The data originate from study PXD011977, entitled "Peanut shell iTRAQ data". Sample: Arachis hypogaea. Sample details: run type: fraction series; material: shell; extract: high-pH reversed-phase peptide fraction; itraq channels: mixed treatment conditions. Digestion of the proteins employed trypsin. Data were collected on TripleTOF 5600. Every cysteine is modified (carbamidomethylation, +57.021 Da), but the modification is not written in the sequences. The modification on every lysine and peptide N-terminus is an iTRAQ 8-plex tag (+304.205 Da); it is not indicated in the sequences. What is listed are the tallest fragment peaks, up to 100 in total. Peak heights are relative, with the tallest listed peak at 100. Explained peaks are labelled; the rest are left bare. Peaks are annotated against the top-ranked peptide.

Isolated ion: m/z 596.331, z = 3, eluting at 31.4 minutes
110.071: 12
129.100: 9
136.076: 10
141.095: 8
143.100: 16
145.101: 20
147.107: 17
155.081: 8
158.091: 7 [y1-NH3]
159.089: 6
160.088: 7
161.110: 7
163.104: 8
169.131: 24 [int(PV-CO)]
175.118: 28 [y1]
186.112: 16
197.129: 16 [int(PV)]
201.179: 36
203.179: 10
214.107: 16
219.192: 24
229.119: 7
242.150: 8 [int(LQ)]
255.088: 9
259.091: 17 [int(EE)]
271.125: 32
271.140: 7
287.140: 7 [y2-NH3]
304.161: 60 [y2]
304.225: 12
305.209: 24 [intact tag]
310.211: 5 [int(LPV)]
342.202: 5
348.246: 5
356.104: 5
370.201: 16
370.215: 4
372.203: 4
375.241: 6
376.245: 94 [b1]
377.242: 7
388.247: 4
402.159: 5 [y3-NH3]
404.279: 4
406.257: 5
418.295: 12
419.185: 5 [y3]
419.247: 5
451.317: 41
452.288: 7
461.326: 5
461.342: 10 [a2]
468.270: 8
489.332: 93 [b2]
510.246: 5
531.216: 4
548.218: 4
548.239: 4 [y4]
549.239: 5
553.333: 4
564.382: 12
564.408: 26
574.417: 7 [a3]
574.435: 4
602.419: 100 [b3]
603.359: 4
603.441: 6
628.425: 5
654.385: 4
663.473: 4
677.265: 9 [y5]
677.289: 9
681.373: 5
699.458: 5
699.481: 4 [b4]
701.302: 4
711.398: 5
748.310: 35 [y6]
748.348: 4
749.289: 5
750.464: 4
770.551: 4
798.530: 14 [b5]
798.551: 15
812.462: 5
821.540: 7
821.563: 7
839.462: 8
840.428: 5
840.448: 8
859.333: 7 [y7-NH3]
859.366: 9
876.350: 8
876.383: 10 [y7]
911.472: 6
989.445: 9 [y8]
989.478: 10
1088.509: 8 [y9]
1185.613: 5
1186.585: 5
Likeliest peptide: AILPVLQAEEDER
Confidence in the match: almost certain, 99%
Elemental formula: C71[13C]7H131N20[15N]O26
Monoisotopic mass: 1785.9779 Da
Bond coverage: 12 of 12
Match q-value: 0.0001
Stretches of unproven order: none